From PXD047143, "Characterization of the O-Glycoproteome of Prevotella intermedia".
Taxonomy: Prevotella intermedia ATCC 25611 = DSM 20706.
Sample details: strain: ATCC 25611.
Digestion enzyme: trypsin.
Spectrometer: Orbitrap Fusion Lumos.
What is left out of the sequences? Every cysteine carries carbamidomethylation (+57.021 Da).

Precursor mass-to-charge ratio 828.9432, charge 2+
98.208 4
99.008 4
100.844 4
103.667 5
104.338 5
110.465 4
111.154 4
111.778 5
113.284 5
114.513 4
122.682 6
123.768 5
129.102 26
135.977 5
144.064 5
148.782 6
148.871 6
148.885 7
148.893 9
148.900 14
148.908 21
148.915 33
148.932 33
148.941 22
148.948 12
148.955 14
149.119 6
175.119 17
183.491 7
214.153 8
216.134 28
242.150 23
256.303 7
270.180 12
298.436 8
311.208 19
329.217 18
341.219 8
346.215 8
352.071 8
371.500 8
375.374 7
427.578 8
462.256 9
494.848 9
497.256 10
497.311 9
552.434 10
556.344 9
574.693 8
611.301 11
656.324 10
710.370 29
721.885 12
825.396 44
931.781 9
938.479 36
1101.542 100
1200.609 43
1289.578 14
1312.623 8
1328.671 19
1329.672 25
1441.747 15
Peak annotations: 175.12 is y1 +R, 497.26 is y4 +GQH, 611.30 is y5 +N, 710.37 is y6 +V, 825.40 is y7 +D, 938.48 is y8 +L, 1101.54 is y9 +Y, 1200.61 is y10 +V, 1328.67 is y11 +Q, 1441.75 is y12 +L, 216.13 is b2 +SK, 329.22 is b3 +L, 556.34 is b5 +QV, 656.32 is y11-17(2+), 311.21 is b3-18, 214.15 is int(LQ-28), 242.15 is int(LQ), 341.22 is int(LQV), 1329.67 is y11 iso1
Candidate: SKLQVYLDVNGQHR 0.99
PTMs: none; Formula: C72H117N23O22; Mass error: -1.5 ppm; Matched intensity: 52%; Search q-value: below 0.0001; Precursor neutral mass: 1655.872 Da; Order not fixed by the main ion series: S1-K2, G11-H13